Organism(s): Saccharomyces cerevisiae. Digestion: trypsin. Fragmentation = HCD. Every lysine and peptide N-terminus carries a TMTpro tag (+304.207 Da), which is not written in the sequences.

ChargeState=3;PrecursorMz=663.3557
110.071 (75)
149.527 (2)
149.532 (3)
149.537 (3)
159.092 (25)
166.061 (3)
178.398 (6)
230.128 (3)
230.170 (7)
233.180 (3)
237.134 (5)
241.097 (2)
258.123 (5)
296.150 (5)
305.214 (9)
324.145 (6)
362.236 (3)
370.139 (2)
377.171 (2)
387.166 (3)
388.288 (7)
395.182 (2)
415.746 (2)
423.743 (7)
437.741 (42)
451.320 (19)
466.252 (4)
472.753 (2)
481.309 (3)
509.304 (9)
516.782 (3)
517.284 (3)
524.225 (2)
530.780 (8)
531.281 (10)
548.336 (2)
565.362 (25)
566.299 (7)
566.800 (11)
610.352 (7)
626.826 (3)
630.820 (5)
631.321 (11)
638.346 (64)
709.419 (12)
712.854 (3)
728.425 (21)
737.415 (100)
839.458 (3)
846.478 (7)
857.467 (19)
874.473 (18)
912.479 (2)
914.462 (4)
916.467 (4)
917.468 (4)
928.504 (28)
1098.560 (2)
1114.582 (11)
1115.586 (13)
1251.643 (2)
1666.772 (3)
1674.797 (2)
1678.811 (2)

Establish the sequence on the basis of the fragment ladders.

The precursor, m/z 663.3557 with charge state 3+, has neutral mass 1987.045 Da.

From the C-terminus, the y series, with water plus one proton (19.018) as its origin:
y1 451.320: +432.302 = K(+304.21)
y2 565.362: +114.042 = N
y3 728.425: +163.063 = Y
y4 857.467: +129.042 = E
y5 928.504: +71.037 = A
y6 1114.582: +186.078 = W
y7 1251.643: +137.061 = H
Delta (MH+ - last y): 736.41 = a gap, not read here

b series, read from the N-terminus, starting from a proton (1.007):
b1 362.236: +361.229 = G with the terminal +304.21
b2 509.304: +147.068 = F
b3 638.346: +129.042 = E
b4 737.415: +99.069 = V
b5 874.473: +137.058 = H

The match is GFEVHWAEYNK (calculated mass 1987.045 Da).

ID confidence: 99%
Labelled peaks: b4 737.42 | immonium H 110.07 | b3 638.35 | b5++ 437.74 | y5 928.50 | immonium W 159.09 | y2 565.36 | y3 728.43 | y4 857.47 | y1 451.32 | b5 874.47 | y6 isotope 1115.59 | a4 709.42 | y6 1114.58 | b6++ isotope 531.28 | intact tag 305.21 | b2 509.30 | b6++ 530.78 | b7++ 566.30 | a3 610.35 | a5 846.48 | internal HW 324.15 | internal HW-CO 296.15 | b8++ 630.82 | internal VH 237.13 | internal WA 258.12 | internal WAE 387.17 | b1 362.24 | y4-H2O 839.46 | a2 481.31 | internal WA-CO 230.13 | y2-NH3 548.34 | internal HWAE 524.23 | internal HWA 395.18 | y7 1251.64